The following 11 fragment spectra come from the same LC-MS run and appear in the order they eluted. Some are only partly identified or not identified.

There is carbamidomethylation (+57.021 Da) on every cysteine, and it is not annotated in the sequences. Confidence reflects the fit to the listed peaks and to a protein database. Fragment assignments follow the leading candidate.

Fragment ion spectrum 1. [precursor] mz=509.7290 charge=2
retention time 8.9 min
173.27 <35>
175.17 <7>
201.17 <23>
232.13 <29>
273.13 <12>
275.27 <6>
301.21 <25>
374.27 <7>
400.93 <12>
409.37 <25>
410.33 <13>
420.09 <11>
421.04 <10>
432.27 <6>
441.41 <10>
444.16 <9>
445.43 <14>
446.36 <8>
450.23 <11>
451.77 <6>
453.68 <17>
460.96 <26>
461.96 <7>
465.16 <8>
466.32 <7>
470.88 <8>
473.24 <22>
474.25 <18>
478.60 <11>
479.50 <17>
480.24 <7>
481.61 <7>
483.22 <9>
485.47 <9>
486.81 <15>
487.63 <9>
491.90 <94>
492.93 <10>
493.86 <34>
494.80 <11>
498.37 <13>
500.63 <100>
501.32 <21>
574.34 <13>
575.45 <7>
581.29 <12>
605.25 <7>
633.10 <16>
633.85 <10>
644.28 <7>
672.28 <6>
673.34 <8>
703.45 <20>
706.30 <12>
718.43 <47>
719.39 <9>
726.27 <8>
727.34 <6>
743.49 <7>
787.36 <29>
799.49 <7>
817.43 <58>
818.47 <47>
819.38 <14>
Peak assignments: 175.17 [y1 +R], 232.13 [y2 +G], 581.29 [y5 +SFD], 718.43 [y6 +H], 441.41 [y7^2+ +Y], 301.21 [b2 +HY], 672.28 [b5 +HSF], 787.36 [b6 +D], 432.27 [y7-18^2+], 273.13 [a2], 644.28 [a5], 500.63 [precursor-18^2+], 719.39 [y6 iso1]
Best match: HYHSFDGR
Confidence: firm
Calculated mass: 1017.4417 Da
Mass error: +1.7 ppm
Bond coverage: 6 of 7
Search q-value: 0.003
Taxon: Homo sapiens
Peptide ends: one end was not made by the enzyme

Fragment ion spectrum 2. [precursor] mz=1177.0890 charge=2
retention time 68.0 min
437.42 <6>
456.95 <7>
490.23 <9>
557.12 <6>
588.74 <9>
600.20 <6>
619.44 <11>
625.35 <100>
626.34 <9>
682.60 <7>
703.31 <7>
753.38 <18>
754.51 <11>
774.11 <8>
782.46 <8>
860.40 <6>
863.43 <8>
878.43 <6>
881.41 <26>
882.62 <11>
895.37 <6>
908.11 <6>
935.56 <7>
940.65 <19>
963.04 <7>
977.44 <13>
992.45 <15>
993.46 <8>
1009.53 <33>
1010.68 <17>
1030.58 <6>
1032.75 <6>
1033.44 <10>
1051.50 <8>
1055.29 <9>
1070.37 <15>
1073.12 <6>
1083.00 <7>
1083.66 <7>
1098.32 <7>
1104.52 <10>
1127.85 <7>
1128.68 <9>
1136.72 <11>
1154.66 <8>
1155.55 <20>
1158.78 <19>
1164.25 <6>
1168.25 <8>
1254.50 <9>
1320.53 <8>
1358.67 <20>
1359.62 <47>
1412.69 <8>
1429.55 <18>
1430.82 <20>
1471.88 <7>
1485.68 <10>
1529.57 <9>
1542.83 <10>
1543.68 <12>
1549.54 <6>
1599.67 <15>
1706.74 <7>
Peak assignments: 625.35 [y6], 753.38 [y7 +K], 881.41 [y8 +Q], 1009.53 [y9 +Q], 1358.67 [y11 +WY], 1429.55 [y12 +A], 1542.83 [y13 +L], 940.65 [y16^2+ +SSY], 1033.44 [y18^2+ +SV], 1599.67 [b14], 863.43 [y8-18], 992.45 [y9-17], 1155.55 [y10-17], 1412.69 [y12-17], 977.44 [b10-17], 782.46 [a8], 895.37 [a9], 626.34 [y6 iso1], 754.51 [y7 iso1], 993.46 [y9-17 iso1], 1010.68 [y9 iso1]
Best match: ASQSVSSYLAWYQQKPGQAPR as its M+1 isotope
Confidence: good
Calculated mass: 2351.1658 Da
Bond coverage: 9 of 20

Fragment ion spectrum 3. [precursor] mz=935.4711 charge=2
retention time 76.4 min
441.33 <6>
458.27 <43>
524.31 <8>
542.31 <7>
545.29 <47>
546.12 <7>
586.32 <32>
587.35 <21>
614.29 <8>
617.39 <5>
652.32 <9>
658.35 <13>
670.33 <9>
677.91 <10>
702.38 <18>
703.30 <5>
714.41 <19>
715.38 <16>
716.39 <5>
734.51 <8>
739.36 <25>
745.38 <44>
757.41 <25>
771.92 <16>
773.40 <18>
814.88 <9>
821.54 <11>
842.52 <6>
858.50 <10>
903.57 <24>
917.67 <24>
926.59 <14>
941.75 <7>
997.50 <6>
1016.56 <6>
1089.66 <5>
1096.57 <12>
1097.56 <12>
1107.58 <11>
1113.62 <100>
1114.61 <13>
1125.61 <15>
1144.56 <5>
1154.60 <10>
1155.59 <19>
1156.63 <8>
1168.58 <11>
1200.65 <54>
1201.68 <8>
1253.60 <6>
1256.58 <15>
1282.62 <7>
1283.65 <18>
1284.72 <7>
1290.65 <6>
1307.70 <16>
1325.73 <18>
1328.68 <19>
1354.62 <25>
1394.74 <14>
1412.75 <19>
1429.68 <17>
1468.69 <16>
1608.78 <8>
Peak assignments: 702.38 [y6], 773.40 [y7 +A], 1096.57 [y10 +PLL], 1256.58 [y11 +C], 1468.69 [y13 +PD], 814.88 [y14^2+ +C], 614.29 [b5], 1097.56 [b9], 1168.58 [b10 +A], 1608.78 [b14], 1354.62 [y12-17], 757.41 [b6-17], 586.32 [a5], 926.59 [precursor-18^2+], 703.30 [y6 iso1]
Best match: KLCPDCPLLAPLN(deam)DSR
Confidence: tentative

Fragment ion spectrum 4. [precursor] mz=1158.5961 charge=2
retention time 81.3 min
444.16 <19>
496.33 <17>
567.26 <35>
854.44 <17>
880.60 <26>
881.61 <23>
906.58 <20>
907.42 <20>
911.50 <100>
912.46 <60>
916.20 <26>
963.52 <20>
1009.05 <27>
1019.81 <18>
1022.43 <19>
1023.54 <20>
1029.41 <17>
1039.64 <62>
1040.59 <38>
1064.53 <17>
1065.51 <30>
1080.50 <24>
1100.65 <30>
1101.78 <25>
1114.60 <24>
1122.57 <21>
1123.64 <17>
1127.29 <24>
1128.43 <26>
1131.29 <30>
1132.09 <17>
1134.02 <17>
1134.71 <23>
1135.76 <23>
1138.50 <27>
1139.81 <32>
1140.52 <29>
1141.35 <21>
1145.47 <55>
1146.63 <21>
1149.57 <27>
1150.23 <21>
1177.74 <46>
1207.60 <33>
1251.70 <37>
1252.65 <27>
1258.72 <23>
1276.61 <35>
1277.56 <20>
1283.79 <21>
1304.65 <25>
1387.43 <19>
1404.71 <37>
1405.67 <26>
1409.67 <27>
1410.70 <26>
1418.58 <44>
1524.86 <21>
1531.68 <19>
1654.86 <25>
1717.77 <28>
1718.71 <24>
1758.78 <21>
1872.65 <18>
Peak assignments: 496.33 [y4], 567.26 [y5 +A], 854.44 [y8 +STV], 911.50 [y9 +G], 1039.64 [y10 +Q], 1251.70 [y12 +VL], 1409.67 [y14 +GT], 1524.86 [y15 +N(deam)], 963.52 [b9], 1064.53 [b10 +T], 1276.61 [b12 +VL], 1404.71 [b13 +Q], 1022.43 [y10-17], 1145.47 [b11-18], 1258.72 [b12-18], 1531.68 [b15-17], 912.46 [y9 iso1], 1040.59 [y10 iso1], 1146.63 [b11-18 iso1], 1252.65 [y12 iso1], 1277.56 [b12 iso1], 1405.67 [b13 iso1], 1410.70 [y14 iso1]
Best match: VTQVYAEN(deam)GTVLQGSTVASVYK as its M+1 isotope
Confidence: good
Calculated mass: 2314.1693 Da
Bond coverage: 9 of 21
Taxon: Homo sapiens

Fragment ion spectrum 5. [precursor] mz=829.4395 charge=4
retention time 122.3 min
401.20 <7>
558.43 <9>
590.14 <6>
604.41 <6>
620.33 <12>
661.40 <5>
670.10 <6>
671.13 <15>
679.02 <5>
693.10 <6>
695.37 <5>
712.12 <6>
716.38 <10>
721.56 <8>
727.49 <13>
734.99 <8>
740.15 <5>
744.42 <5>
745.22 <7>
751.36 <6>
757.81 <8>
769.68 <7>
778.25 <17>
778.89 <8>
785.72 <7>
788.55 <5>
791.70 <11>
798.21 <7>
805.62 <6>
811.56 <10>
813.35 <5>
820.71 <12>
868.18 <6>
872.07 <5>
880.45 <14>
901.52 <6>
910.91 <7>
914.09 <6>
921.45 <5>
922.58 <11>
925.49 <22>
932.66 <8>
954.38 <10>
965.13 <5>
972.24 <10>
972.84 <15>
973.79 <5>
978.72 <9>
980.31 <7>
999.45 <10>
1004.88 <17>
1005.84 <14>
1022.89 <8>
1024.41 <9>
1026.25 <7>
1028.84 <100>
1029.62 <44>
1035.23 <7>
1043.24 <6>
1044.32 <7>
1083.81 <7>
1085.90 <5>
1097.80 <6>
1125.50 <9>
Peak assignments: 558.43 [y5], 744.42 [y6 +W], 620.33 [y11^2+], 671.13 [y12^2+ +T], 778.25 [y14^2+ +TL], 1043.24 [y19^2+], 972.24 [y26^3+], 1004.88 [y27^3+ +V], 401.20 [b4], 880.45 [b16^2+], 727.49 [y13^2+ or y6-17], 1028.84 [y9 or y28^3+]
Best match: TEAVGQVHIFFQDGMVTLTPNKGVWVNGLR as its M+1 isotope
Confidence: good
Calculated mass: 3312.7078 Da
Bond coverage: 8 of 29
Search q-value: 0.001
Taxon: Homo sapiens

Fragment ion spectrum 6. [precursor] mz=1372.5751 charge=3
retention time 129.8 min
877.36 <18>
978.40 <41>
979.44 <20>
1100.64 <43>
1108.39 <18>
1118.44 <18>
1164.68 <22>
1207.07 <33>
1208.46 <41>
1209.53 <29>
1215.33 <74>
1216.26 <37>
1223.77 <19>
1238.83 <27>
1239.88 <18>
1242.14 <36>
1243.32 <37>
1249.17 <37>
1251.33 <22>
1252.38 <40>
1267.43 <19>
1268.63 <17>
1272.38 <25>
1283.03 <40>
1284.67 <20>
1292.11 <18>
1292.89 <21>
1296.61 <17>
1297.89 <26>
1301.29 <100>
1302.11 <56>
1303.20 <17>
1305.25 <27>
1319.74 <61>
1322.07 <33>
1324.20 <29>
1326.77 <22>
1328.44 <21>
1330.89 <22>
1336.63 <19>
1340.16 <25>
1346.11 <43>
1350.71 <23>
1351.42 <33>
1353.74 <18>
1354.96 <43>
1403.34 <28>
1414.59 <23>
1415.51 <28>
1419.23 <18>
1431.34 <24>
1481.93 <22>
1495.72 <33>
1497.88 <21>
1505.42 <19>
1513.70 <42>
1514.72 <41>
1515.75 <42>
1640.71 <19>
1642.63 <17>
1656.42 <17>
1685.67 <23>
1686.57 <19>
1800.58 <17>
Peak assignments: 877.36 [y6], 978.40 [y7 +T], 1208.46 [y9 +TE], 1215.33 [y20^2+], 1251.33 [y21^2+ +A], 1351.42 [y23^2+ +VT], 1642.63 [y28^2+], 1414.59 [b12], 1513.70 [b13 +V], 1685.67 [b15 +TA], 1301.29 [y22^2+ or b11], 1495.72 [b27-18^2+ or b13-18], 979.44 [y7 iso1], 1209.53 [y9 iso1], 1514.72 [b13 iso1], 1686.57 [b15 iso1]
Best match: CDPTEVELDNQIVTATQSN(deam)ICDEDSATETCYTYDR as its M+1 isotope
Confidence: speculative
Other possibilities: CDPTEVELDN(deam)QIVTATQSNICDEDSATETCYTYDR as its M+1 isotope (speculative); CDPTEVELDNQIVTATQ(deam)SN(deam)ICDEDSATETCYTYDR (speculative)

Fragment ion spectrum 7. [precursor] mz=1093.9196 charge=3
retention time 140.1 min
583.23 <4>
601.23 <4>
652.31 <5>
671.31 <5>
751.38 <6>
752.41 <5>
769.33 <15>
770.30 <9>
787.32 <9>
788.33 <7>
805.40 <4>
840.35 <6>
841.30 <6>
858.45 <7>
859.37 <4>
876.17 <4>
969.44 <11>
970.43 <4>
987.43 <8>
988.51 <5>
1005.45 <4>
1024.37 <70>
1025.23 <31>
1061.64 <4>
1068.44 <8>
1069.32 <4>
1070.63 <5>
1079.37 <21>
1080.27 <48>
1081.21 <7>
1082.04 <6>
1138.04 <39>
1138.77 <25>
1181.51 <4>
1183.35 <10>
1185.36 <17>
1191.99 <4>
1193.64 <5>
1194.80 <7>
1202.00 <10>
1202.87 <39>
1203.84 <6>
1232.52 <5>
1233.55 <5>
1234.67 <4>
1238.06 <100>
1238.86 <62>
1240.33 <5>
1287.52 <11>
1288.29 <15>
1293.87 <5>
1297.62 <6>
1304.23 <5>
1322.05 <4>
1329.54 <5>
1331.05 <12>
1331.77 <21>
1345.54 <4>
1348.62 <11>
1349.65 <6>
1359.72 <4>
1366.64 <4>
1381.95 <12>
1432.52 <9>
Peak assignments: 1024.37 [y18^2+], 1138.04 [y20^2+ +VQ], 1202.87 [y21^2+ +E], 1238.06 [y22^2+ +A], 1287.52 [y23^2+ +V], 1331.05 [y24^2+ +S], 1381.95 [y25^2+ +T], 1432.52 [y26^2+ +T], 805.40 [b7], 1005.45 [b9 +AE], 1232.52 [b11 +VQ], 1329.54 [b12 +P], 601.23 [b5-18], 787.32 [b7-18], 858.45 [b8-18], 987.43 [b9-18], 859.37 [b8-18 iso1], 988.51 [b9-18 iso1], 1233.55 [b11 iso1]
Best match: ETWTTSVAEVQPSVLQVVN(deam)LPLVERPVCK
Confidence: tentative
Other possibilities: ETWTTSVAEVQPSVLQ(deam)VVNLPLVERPVCK (speculative)

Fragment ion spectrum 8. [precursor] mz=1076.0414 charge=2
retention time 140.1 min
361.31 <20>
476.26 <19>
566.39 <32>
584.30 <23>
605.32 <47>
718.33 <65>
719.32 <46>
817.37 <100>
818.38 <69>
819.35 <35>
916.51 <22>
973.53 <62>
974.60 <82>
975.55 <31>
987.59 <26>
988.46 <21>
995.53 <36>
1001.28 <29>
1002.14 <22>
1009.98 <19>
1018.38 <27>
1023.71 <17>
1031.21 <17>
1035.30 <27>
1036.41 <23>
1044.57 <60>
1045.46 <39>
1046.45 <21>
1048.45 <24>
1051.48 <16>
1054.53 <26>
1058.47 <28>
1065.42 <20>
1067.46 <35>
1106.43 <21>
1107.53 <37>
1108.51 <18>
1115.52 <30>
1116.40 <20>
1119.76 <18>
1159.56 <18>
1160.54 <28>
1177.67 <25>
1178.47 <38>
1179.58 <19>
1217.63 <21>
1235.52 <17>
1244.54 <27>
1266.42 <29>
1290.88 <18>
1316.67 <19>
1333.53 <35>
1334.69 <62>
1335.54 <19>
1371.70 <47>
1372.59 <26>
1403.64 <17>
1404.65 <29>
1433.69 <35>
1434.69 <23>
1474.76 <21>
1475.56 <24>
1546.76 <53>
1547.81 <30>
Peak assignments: 361.31 [y2 +WR], 476.26 [y3 +D], 718.33 [y5 +IE], 817.37 [y6 +V], 916.51 [y7 +V], 973.53 [y8 +G], 1044.57 [y9 +A], 1115.52 [y10 +A], 1244.54 [y11 +Q(deam)], 1404.65 [y12 +C], 1475.56 [y13 +A], 1546.76 [y14 +A], 1107.53 [b11], 1178.47 [b12 +A], 1235.52 [b13 +G], 1334.69 [b14 +V], 1433.69 [b15 +V], 1018.38 [b10-18], 1160.54 [b12-18], 1217.63 [b13-18], 1316.67 [b14-18], 605.32 [b6 or y4], 1067.46 [precursor-18^2+], 1045.46 [y9 iso1], 1108.51 [b11 iso1], 1116.40 [y10 iso1], 1179.58 [b12 iso1], 1335.54 [b14 iso1], 1434.69 [b15 iso1], 1547.81 [y14 iso1]
Best match: ALASYVAACQ(deam)AAGVVIEDWR
Confidence: good
Calculated mass: 2150.0466 Da
Mass error: +10.0 ppm
Bond coverage: 12 of 19
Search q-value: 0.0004
Taxon: Homo sapiens

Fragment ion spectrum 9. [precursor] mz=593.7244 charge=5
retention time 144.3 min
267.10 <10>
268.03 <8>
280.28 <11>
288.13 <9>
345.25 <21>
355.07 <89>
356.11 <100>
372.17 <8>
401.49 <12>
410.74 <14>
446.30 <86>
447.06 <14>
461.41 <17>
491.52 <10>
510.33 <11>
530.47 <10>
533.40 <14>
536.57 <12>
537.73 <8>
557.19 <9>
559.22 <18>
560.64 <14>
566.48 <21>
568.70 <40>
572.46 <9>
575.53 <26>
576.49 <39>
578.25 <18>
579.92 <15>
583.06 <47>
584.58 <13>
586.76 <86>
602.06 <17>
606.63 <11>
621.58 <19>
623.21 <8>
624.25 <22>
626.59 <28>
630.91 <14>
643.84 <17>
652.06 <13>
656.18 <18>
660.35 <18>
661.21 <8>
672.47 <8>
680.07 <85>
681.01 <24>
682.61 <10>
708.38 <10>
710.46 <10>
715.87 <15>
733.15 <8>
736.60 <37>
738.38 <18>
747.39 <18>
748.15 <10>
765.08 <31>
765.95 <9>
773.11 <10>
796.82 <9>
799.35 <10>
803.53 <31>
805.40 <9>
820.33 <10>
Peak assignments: 288.13 [y2 +LR], 345.25 [y3 +G], 446.30 [y4 +T], 559.22 [y5 +L], 660.35 [y6 +T], 820.33 [y7 +C], 680.07 [b12^2+], 736.60 [b13^2+ +L], 765.08 [b14^2+ +G], 747.39 [y14^2+ or a7], 661.21 [y6 iso1]
Best match: LSLHRPALEDLLLGSEAN(deam)LTCTLTGLR
Confidence: fair
Other possibilities: LSLHRPALEDLLLGSEANLTCTLTGLR as its M+1 isotope (speculative)

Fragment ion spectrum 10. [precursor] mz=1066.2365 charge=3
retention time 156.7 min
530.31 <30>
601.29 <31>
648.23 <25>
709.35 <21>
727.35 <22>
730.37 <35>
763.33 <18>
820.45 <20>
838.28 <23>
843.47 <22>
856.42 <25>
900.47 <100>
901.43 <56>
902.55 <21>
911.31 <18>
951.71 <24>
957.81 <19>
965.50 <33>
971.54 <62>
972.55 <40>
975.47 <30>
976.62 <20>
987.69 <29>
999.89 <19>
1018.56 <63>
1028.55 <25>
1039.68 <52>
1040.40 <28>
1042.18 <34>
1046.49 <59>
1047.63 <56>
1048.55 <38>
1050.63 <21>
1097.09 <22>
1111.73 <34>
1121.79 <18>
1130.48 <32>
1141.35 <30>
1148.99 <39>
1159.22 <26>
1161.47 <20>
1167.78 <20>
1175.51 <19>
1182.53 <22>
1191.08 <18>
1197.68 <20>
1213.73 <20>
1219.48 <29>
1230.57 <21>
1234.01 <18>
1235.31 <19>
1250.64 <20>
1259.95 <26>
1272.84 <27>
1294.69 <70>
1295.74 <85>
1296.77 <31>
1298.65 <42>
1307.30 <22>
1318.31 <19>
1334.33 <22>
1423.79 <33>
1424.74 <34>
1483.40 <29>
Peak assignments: 530.31 [y5], 601.29 [y6 +A], 730.37 [y7 +E], 843.47 [y8 +L], 900.47 [y9 +G], 971.54 [y10 +A], 1197.68 [y12 +LL], 1294.69 [y13 +P], 1423.79 [y14 +E], 1167.78 [y24^2+], 763.33 [b7], 975.47 [b9 +VL], 1046.49 [b10 +A], 951.71 [b19^2+], 999.89 [b20^2+ +P], 1148.99 [b23^2+ +LLA], 1028.55 [b10-18], 1298.65 [b26^2+ or b13-17], 901.43 [y9 iso1], 972.55 [y10 iso1], 976.62 [b9 iso1], 1424.74 [y14 iso1]
Best match: EGKEYGVVLAPDGSTVAVEPLLAGLEAGLQGR as its M+1 isotope
Confidence: tentative

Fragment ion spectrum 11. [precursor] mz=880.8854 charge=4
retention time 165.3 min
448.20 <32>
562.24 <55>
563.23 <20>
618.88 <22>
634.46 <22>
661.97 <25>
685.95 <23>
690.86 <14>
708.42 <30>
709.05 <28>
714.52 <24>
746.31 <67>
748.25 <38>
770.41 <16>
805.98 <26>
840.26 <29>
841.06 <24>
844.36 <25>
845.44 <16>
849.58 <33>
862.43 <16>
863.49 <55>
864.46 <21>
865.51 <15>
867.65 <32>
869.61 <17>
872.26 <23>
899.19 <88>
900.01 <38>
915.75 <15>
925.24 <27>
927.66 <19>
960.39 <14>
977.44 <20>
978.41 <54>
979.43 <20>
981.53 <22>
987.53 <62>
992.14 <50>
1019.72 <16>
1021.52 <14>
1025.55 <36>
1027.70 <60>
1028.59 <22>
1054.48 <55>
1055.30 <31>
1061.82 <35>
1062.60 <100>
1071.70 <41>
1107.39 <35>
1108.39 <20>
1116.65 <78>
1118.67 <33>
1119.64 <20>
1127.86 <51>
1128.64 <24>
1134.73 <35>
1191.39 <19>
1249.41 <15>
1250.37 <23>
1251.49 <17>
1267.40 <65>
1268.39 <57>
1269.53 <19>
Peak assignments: 448.20 [y4], 634.46 [y5 +W], 770.41 [y13^2+], 863.49 [y15^2+ +GE], 992.14 [y18^2+ +SAV], 1250.37 [y10-18], 1251.49 [y10-18 iso1]
Best match: THTNISESHPNATFSAVGEASICEDDDWSGER as its M+1 isotope
Confidence: fair

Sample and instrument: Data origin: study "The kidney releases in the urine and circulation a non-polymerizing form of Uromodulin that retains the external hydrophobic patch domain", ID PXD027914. Sampled organism(s): Homo sapiens. Sample conditions: method: Orbitrap Fusion Lumos, trypsin digest, CID. Proteolytic enzyme: trypsin. The technique used to fragment the peptides was CID. Fragments were measured at unit resolution, so match them within 0.5 m/z.